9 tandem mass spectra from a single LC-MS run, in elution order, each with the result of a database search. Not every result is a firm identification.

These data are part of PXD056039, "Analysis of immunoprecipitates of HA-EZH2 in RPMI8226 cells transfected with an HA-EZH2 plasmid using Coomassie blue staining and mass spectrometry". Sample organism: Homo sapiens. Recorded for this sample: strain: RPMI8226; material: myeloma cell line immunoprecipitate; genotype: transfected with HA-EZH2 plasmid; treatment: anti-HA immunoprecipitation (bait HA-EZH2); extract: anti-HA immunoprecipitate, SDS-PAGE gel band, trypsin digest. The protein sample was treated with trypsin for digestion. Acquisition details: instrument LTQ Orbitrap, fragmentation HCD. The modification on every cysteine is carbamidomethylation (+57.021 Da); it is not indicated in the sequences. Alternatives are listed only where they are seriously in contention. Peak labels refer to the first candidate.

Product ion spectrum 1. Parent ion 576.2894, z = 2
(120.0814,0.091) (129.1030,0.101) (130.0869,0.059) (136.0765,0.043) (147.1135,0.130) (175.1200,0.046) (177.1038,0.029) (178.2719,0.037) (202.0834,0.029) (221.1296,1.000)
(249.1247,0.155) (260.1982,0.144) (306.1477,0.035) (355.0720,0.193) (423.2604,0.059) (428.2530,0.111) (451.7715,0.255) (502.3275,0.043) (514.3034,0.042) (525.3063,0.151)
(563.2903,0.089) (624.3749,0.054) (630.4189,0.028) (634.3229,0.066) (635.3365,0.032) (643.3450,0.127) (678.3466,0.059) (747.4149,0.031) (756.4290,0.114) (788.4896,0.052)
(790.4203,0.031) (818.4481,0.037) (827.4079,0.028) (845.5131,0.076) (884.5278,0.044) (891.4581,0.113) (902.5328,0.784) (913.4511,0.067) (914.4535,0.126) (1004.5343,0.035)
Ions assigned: none
Candidate: no reliable match
Part of the spectrum fits: TFGGGTKLEIK, 2+, precursor 575.83. Ions: 147.1135 y1, 249.1247 b2, 260.1982 y2, 502.3275 y4, 630.4189 y5, 788.4896 y7, 845.5131 y8, 891.4581 b9, 902.5328 y9, 1004.5343 b10

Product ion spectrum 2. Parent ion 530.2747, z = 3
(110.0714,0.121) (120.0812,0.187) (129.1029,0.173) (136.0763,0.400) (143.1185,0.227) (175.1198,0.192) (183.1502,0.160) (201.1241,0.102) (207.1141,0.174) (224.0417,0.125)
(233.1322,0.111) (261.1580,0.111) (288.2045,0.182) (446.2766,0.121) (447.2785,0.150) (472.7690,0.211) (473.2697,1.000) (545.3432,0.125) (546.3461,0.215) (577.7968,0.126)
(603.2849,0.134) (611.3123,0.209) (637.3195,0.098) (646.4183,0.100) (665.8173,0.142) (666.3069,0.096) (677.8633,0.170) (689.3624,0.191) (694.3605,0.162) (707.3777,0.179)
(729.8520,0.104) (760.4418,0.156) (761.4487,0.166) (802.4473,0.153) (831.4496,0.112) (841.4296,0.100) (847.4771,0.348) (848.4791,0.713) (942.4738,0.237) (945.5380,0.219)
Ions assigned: 110.0714 H immonium, 136.0763 Y immonium, 175.1198 y1, 207.1141 a2, 577.7968 y10 2+, 677.8633 y12 2+, 689.3624 y6, 802.4473 y7
Candidate: YASINTHLGIEQSR (moderate, 80%); alternatively something unlisted (very weak, 20%)

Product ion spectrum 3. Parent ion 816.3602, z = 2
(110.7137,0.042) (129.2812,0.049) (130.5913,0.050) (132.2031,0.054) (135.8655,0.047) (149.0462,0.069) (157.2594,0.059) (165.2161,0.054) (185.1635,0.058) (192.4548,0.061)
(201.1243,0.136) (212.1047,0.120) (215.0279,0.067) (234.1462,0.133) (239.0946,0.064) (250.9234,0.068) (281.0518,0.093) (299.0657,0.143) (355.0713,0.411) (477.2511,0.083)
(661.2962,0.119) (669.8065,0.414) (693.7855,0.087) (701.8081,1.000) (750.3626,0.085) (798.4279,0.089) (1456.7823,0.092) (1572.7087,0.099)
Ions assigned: none
Candidate: not identified

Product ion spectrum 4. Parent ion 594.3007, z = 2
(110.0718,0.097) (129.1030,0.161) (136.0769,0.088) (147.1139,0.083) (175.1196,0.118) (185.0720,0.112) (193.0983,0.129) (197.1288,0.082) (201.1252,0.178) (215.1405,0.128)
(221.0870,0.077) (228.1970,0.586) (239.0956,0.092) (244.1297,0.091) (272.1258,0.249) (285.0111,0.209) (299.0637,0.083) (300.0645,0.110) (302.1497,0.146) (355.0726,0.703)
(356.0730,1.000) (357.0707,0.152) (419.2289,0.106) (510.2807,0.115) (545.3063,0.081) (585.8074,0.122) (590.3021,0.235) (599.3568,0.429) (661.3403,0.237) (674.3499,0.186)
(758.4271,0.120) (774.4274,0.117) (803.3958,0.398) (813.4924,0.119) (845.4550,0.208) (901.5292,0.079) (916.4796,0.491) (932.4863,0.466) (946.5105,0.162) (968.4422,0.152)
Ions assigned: 175.1196 y1, 244.1297 a3, 272.1258 b3, 545.3063 y4, 674.3499 y5, 803.3958 y6, 916.4796 y7
Candidate: DGVLEEQIER (strong, 85%); alternatively something unlisted (very weak, 15%)
Calculated mass: 1186.5830 Da
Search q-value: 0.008
Taxon: Homo sapiens
Residues whose order the peaks leave open: D1-V3, Q7-E9

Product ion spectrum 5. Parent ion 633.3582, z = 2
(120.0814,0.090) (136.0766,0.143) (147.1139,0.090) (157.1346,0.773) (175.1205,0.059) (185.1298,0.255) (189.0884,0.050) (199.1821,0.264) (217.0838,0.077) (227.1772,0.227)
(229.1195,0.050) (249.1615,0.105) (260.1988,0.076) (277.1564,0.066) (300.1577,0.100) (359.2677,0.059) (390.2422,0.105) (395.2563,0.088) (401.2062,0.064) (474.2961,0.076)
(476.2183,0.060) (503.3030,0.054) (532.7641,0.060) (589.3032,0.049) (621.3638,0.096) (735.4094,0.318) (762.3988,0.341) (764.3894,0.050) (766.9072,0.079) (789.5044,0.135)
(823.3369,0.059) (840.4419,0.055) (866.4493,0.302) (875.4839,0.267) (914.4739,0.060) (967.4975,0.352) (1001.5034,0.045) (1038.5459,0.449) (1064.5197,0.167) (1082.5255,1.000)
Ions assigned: 136.0766 Y immonium, 147.1139 y1, 260.1988 y2, 359.2677 y3, 474.2961 y4, 735.4094 b6
Candidate: KESYKVGDVLK (moderate, 65%); alternatively something unlisted (very weak, 35%)

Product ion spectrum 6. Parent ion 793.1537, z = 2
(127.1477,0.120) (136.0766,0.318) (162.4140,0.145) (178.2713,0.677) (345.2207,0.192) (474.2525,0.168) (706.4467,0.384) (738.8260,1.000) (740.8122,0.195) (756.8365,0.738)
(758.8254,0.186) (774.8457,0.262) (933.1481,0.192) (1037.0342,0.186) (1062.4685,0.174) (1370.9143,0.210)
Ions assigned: none
Candidate: none found

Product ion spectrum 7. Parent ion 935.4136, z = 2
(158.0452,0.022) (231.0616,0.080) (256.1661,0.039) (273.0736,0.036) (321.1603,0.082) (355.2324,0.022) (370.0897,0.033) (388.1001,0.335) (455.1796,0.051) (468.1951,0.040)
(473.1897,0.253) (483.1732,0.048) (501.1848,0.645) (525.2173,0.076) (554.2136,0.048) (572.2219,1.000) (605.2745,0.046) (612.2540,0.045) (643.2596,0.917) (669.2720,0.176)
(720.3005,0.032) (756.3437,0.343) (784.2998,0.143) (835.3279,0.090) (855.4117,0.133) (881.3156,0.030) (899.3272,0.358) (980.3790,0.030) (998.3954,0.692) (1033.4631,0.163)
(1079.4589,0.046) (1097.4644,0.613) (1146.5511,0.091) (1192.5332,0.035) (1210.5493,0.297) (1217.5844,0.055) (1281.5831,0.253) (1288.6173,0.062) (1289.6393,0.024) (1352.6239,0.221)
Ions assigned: none
Candidate: unidentified

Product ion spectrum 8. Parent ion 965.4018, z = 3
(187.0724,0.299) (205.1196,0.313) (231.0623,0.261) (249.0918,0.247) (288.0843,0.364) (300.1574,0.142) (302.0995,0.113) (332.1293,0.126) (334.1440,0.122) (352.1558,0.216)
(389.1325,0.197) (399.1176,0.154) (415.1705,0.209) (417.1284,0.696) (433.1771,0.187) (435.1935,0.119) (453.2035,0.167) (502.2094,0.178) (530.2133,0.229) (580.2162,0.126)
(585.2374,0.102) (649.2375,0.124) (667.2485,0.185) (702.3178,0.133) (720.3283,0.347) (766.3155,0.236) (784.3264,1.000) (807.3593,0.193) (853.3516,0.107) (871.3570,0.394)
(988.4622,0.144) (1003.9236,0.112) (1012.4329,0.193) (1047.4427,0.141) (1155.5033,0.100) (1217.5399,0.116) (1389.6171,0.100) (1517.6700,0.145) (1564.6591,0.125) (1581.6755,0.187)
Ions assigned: 187.0724 GE internal, 205.1196 y2, 231.0623 b2, 249.0918 M(+15.99)T internal, 288.0843 b3, 300.1574 GEL internal, 302.0995 DGE internal, 332.1293 PSM(+15.99) internal, 334.1440 y3-H2O, 352.1558 y3, 389.1325 a4, 399.1176 b4-H2O, 417.1284 b4, 433.1771 PSM(+15.99)T internal, 435.1935 y4-H2O, 453.2035 y4, 530.2133 b5, 580.2162 PSM(+15.99)TM(+15.99) internal, 667.2485 PSM(+15.99)TM(+15.99)S internal, 720.3283 y7-CH4SO, 766.3155 y7-H2O, 784.3264 y7, 807.3593 b15-H2O 2+, 853.3516 y8-H2O, 871.3570 y8, 1003.9236 b18-NH3 2+, 1012.4329 b18 2+, 1047.4427 b19-NH3 2+, 1155.5033 b11, 1389.6171 b13, 1517.6700 b14
Candidate: DDGELGGNFLHSFQNDNYSPSM(+15.99)TM(+15.99)SV (strong, 90%)
Calculated mass: 2893.1807 Da
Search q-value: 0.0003
Taxon: Homo sapiens
Residues whose order the peaks leave open: G6-H11, S12-F13, N15-Y18, P20-M22, S25-V26

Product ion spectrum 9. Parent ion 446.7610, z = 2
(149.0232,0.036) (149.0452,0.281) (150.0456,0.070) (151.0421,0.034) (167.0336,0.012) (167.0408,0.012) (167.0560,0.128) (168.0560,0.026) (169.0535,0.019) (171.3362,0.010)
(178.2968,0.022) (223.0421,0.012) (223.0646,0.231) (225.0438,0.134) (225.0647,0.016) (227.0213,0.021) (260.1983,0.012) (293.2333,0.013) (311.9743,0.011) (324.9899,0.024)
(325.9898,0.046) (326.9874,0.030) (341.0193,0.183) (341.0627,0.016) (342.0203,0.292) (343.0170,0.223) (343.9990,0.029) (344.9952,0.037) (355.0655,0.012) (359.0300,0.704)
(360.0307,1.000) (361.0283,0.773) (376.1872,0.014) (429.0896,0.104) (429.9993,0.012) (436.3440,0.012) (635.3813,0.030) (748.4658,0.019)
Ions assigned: 260.1983 y2, 635.3813 y5, 748.4658 y6
Candidate: GSLLDFLK (weak, 55%); alternatively something unlisted (weak, 45%)